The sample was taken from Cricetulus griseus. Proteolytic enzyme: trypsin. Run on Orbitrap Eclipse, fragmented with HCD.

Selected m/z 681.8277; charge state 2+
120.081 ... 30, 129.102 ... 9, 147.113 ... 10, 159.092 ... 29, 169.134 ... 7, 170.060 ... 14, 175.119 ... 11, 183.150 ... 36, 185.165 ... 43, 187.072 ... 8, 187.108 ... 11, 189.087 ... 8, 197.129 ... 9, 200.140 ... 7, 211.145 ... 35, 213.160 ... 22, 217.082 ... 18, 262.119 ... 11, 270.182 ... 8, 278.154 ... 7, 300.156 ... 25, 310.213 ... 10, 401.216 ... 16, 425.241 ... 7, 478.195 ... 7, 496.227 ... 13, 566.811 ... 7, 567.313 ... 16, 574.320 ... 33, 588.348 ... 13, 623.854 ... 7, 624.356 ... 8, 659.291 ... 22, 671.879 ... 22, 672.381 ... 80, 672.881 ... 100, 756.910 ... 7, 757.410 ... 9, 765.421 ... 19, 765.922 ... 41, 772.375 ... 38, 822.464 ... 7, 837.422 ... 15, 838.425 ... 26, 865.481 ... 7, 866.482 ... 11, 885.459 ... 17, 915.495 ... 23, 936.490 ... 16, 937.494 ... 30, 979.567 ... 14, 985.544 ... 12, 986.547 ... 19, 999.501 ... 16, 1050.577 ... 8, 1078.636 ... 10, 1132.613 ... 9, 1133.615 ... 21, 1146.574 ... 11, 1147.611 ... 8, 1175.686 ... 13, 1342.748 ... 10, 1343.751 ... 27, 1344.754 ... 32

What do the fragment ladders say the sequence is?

Given a precursor m/z of 681.8277 and a charge of 2+, the neutral mass equals 1361.641 Da.

y series, reading in from the C-terminus, initial value water plus a proton (19.018):
y1 147.113: +128.095 = K
y2 278.154: +131.041 = M
y4 496.227: +218.073 = a mass that would fit A + M(+15.99), or M + S
y5 659.291: +163.064 = Y
y6 772.375: +113.084 = L/I
y7 885.459: +113.084 = L/I
y8 999.501: +114.042 = N
y9 1146.574: +147.073 = F
The whole peptide (MH+) lies 216.07 above the last y ion, matching a mass that would fit D + T, or E + S

Beginning at a proton (1.007), read the b ions from the N-terminus:
b2 217.082: +216.075 = a mass that would fit D + T, or E + S
b4 478.195: +261.113 = a mass that would fit F + N

What the steps support is (216.075 Da)FNLLY(218.073 Da)MK; they leave the rest open. L stands for leucine or isoleucine, which have the same mass.

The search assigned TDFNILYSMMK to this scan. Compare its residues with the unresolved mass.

216.075 = TD (calculated 216.075)
218.073 = SM (calculated 218.073)
Whole peptide: calculated 1361.636 Da, measured 1361.641.

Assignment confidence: 99%
Explained peaks: {"120.081": "imm F", "129.102": "y1-H2O", "147.113": "y1", "189.087": "a2", "217.082": "b2", "278.154": "y2", "478.195": "b4", "496.227": "y4", "659.291": "y5", "772.375": "y6", "885.459": "y7", "999.501": "y8", "1146.574": "y9"}
Likely co-fragmented peptide: VLGELWPLFGGQLTKPER, 3+, precursor 680.72. Ions: y1 175.119, b2 213.160, b3 270.182, y3 401.216, y9 985.544, y10 1132.613, y12 1342.748